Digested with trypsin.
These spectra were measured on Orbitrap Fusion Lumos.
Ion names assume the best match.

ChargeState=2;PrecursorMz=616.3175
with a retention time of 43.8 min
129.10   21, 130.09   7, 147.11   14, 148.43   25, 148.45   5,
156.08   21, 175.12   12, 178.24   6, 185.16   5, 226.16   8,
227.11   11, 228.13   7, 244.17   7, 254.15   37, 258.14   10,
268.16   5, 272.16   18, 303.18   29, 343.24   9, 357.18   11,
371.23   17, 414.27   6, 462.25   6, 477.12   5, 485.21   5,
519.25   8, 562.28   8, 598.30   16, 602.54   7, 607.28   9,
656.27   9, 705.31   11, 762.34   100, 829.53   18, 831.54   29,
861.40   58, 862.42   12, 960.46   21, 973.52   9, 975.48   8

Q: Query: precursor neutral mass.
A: Computed: 1230.620 Da. Method: (m/z − 1.00728) × 2.

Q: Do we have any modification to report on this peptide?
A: No reportable modification.

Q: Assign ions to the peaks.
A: 175.12 = y(1) | 303.18 = y(2) | 519.25 = y(4) | 705.31 = y(6) | 762.34 = y(7) | 861.40 = y(8) | 960.46 = y(9) | 272.16 = b(3) | 371.23 = b(4) | 254.15 = b(3)-H2O | 244.17 = a(3) | 343.24 = a(4)

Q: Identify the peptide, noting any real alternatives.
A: GTIVVGGETDQR, secure, 99%

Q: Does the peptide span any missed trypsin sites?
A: None.

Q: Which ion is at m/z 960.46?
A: m/z 960.46 is labelled y(9), which refers to the last 9 residues (VVGGETDQR), charge 1+.

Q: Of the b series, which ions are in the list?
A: b3 and b4.